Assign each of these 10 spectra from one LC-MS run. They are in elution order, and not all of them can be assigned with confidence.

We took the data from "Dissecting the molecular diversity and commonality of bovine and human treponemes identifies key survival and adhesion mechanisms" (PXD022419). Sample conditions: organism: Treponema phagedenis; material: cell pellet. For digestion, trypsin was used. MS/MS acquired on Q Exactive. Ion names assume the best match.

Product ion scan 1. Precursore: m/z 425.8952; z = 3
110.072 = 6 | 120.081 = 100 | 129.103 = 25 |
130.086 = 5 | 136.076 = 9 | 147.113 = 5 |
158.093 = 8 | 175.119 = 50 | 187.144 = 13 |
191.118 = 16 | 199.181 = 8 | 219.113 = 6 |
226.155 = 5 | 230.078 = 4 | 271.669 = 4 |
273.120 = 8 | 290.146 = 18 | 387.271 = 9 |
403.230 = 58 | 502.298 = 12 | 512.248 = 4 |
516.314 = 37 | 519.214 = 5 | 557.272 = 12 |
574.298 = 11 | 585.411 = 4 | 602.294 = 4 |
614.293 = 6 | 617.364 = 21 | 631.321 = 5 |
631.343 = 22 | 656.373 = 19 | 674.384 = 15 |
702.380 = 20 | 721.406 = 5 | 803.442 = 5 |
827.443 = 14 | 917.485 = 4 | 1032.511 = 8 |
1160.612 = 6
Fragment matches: y1 +R at 175.12; y2 +D at 290.15; y3 +I at 403.23; y4 +L at 516.31; y5 +T at 617.36; y6 +G at 674.38; b2 +PK at 226.16; b5 +DNF at 602.29; y1-NH3 at 158.09; y2-NH3 at 273.12; y6-H2O at 656.37; y7-H2O at 803.44; y8-H2O at 917.49; y9-H2O at 1032.51; y10-H2O at 1160.61; b4-H2O^2 at 219.11; a5 at 574.30; DN internal at 230.08; immonium F at 120.08
Proposed sequence: PKDNFGTLIDR - near certain
Protein match: Efflux RND transporter periplasmic adaptor subunit (FUT82_12195, A0A0B7GRZ7)

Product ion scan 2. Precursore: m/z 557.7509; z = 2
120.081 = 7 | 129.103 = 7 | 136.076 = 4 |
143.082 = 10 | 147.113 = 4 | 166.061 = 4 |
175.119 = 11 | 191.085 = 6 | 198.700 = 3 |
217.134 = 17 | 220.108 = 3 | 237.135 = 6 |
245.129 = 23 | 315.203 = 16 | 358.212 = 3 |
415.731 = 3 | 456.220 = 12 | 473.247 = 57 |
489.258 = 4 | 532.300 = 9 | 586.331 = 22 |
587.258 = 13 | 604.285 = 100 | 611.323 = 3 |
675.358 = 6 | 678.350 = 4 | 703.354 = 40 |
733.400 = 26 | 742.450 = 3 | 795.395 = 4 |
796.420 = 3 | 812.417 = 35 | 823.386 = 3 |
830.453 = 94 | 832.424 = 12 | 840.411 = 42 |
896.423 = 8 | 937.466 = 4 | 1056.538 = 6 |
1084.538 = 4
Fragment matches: y1 +K at 147.11; y6 at 678.35; y8 +SM at 896.42; y1-H2O at 129.10; y8-CH4SO at 832.42; a2 at 191.09
Proposed sequence: SMSMDVM(+15.99)GIK - toss-up; alternatively SMSM(+15.99)DVMGIK - long shot

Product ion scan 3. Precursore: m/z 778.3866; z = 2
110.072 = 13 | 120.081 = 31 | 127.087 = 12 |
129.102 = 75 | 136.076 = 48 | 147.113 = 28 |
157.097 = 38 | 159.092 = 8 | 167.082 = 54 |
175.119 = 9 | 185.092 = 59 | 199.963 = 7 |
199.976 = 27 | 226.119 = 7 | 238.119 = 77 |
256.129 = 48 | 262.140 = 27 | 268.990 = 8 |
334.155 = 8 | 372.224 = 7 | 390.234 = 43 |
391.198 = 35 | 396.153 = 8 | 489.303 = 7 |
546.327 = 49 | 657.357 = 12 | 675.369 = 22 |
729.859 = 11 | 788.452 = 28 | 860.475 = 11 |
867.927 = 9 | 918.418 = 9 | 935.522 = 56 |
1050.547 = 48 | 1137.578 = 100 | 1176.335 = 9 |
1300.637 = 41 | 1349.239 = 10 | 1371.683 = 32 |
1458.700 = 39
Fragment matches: y1 +K at 147.11; y2 +D at 262.14; y3 +K at 390.23; y4 +V at 489.30; y5 +G at 546.33; y6 +E at 675.37; y7 +L at 788.45; y8 +F at 935.52; y9 +D at 1050.55; y10 +S at 1137.58; y11 +Y at 1300.64; y12 +A at 1371.68; y13 +S at 1458.70; y13^2 at 729.86; b2 +PS at 185.09; b3 +A at 256.13; y1-H2O at 129.10; y3-H2O at 372.22; y6-H2O at 657.36; b2-H2O at 167.08; b3-H2O at 238.12; a2 at 157.10; immonium F at 120.08; immonium Y at 136.08
Proposed sequence: PSAYSDFLEGVKDK - near certain
Protein match: phenylalanine--tRNA ligase (pheS, A0A0B7GVG9)

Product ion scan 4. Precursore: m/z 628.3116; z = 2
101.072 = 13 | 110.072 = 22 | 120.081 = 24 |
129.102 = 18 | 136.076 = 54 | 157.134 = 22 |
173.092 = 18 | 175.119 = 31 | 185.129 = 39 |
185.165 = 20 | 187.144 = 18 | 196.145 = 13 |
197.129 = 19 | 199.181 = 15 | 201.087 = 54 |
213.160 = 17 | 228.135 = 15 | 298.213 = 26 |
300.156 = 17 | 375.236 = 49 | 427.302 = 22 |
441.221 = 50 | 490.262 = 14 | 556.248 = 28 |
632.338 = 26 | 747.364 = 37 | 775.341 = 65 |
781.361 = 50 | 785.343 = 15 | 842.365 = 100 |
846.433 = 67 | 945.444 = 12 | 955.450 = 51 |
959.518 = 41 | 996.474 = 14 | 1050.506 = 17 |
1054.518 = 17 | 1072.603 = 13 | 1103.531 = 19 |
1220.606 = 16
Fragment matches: y1 +R at 175.12; y6 at 785.34; y7 +G at 842.37; y8 +L at 955.45; y9 +V at 1054.52; b2 +AE at 201.09; b3 +V at 300.16; b7-H2O at 775.34; a2 at 173.09; immonium Y at 136.08
Proposed sequence: AEVLGYC(+57.02)MGVR selected as M+1 - very likely
Protein match: 4-hydroxy-3-methylbut-2-enyl diphosphate reductase (ispH, A0A0B7GXB0)

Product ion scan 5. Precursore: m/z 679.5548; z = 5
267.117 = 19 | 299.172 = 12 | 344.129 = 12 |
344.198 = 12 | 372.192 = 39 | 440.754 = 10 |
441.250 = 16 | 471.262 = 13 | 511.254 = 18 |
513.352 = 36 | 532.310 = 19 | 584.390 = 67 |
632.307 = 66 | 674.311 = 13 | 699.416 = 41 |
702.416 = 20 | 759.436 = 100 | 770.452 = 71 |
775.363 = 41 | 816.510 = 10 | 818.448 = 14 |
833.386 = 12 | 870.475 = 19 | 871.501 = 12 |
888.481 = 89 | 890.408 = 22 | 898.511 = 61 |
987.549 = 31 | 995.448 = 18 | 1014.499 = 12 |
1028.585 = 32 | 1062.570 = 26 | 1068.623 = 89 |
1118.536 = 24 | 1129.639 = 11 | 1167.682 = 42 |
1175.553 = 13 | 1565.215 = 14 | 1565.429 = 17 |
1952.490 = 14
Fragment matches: y4 at 513.35; y5 +A at 584.39; y6 +D at 699.42; y7 +A at 770.45; y8 +Q at 898.51; y10 +GL at 1068.62; y11 +V at 1167.68; b6 at 674.31; b7 +T at 775.36; b9 +YG at 995.45; y8-H2O^2 at 440.75; y8-NH3^2 at 441.25; QGI internal at 299.17; PQGID internal at 511.25
Proposed sequence: YPQGIDTYGPGYISKEDEVIVGLQADAPLKR selected as M+1 - very likely
Protein match: Formate acetyltransferase (pflB, A0AAE6IX37)

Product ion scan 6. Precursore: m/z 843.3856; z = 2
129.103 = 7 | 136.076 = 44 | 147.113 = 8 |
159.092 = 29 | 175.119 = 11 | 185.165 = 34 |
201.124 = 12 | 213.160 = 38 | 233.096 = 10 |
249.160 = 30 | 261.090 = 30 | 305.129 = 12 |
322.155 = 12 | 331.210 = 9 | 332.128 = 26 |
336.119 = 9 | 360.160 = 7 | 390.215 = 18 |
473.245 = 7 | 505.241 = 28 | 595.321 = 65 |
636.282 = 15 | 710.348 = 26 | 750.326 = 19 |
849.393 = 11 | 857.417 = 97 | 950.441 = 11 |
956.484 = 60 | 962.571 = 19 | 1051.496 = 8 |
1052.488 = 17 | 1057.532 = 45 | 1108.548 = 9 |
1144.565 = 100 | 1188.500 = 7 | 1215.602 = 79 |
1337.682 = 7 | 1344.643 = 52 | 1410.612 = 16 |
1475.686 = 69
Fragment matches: y1 +K at 147.11; y3 +GW at 390.22; y4 +N(+0.98) at 505.24; y5 +M at 636.28; y6 +N at 750.33; y7 +V at 849.39; y8 +T at 950.44; y9 +T at 1051.50; y1-H2O at 129.10; a2 at 249.16; immonium Y at 136.08; immonium W at 159.09
Proposed sequence: IYGDWTTVNMN(+0.98)GWK - near certain
Protein match: NYN domain-containing protein (FUT82_03675, A0A0B7GZI4)

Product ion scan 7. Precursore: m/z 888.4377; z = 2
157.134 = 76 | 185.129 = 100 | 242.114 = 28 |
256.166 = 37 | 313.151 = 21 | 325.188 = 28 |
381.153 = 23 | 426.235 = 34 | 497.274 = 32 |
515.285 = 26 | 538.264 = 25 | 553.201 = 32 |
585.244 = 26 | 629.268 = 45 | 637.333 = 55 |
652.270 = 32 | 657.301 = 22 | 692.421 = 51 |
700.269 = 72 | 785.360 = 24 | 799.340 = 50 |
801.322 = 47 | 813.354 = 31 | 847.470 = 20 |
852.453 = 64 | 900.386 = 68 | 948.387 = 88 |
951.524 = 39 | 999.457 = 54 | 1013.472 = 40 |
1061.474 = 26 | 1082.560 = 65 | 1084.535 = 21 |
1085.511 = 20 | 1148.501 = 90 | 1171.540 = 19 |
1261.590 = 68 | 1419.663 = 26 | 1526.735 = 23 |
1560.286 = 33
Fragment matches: y5 at 629.27; y7 +GD at 801.32; y8 +F at 948.39; y9 +I at 1061.47; y10 +S at 1148.50; y11 +L at 1261.59; y13 +SA at 1419.66; b2 +AL at 185.13; b3 +A at 256.17; b6 +TSA at 515.29; b5-H2O at 426.24; b6-H2O at 497.27; a2 at 157.13; DHQ internal at 381.15
Proposed sequence: ALATSALSIFGDHQDVM - near certain

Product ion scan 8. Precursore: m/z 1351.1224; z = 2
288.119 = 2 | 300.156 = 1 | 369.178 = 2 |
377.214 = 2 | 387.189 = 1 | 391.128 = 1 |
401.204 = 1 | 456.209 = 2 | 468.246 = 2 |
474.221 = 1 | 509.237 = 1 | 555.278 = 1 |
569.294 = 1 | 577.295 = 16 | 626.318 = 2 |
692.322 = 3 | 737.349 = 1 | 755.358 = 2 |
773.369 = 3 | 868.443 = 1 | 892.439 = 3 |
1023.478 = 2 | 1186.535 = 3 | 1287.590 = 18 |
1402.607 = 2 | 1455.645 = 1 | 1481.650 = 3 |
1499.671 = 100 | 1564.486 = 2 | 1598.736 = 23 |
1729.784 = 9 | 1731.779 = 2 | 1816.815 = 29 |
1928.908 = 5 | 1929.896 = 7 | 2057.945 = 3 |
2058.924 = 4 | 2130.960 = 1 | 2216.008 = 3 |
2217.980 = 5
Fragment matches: y3 +TTR at 377.21; y5 +AE at 577.30; y6 +D at 692.32; y8 +SL at 892.44; y9 +M at 1023.48; b3 +GLE at 300.16; b4 +S at 387.19; b8 at 773.37; b4-H2O at 369.18; b5-H2O at 468.25; b6-H2O at 555.28; b7-H2O at 626.32; b8-H2O at 755.36; b9-H2O at 868.44
Proposed sequence: GLESVSAEISMVPDTC(+57.02)MSLDAETTR selected as M+2 - very likely
Protein match: Probable transcriptional regulatory protein FUT82_16160 (yebC, A0A0B7GXH5)

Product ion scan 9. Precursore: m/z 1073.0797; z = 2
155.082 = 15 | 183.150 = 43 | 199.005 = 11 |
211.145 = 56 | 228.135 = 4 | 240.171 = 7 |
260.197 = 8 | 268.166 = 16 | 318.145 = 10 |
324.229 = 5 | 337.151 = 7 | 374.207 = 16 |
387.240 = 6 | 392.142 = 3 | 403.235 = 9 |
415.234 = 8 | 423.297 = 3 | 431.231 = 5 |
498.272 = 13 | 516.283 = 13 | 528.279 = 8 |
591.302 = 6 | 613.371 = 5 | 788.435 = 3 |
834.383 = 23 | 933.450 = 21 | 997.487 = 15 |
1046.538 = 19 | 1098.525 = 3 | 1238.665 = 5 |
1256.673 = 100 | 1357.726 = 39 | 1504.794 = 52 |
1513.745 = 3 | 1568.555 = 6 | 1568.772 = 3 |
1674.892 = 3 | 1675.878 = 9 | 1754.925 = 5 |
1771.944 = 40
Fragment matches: y2 +IK at 260.20; y5 +TDD at 591.30; y7 +NE at 834.38; y8 +V at 933.45; y9 +L at 1046.54; y11 +PI at 1256.67; y12 +T at 1357.73; y13 +F at 1504.79; y15 +GI at 1674.89; y16 +P at 1771.94; b2 +PI at 211.15; b3 +Y at 374.21; b5 +PG at 528.28; b7 +IF at 788.44; y11-H2O at 1238.67; y16-NH3 at 1754.93; a2 at 183.15; PG internal at 155.08; PGI internal at 268.17; YPG internal at 318.15; PIL internal at 324.23; PGIF internal at 415.23; PILV internal at 423.30; IYPG internal at 431.23; PGIFT internal at 516.28
Proposed sequence: PIYPGIFTPILVNETDDIK - near certain
Protein match: Lon protease (lon, A0A0B7GSF2)

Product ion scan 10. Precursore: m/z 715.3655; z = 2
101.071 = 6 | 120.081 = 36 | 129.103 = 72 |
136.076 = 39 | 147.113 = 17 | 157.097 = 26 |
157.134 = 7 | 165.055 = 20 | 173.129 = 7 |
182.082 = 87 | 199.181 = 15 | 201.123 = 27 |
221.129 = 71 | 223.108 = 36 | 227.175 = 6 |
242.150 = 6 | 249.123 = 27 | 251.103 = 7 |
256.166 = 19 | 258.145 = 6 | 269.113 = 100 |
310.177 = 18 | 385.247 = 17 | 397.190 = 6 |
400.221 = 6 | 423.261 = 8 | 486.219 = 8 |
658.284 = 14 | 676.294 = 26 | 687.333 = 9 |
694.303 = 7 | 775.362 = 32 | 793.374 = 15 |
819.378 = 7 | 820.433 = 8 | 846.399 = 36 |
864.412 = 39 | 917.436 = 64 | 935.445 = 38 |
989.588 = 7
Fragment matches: y1 +Y at 182.08; y2 +S at 269.11; b2 +TF at 249.12; b7 at 694.30; b8 +V at 793.37; b9 +A at 864.41; b10 +A at 935.45; y2-H2O at 251.10; b7-H2O at 676.29; b8-H2O at 775.36; b9-H2O at 846.40; b10-H2O at 917.44; a2 at 221.13; LS-CO internal at 173.13; LL-CO internal at 199.18; LS internal at 201.12; LL internal at 227.18; AVA internal at 242.15; AAL internal at 256.17; SAV internal at 258.15; ALLS internal at 385.25; immonium F at 120.08; immonium Y at 136.08
Proposed sequence: TFTGESAVAALLSY - near certain
Protein match: Phosphate acetyltransferase (pta, A0A0B7GS72)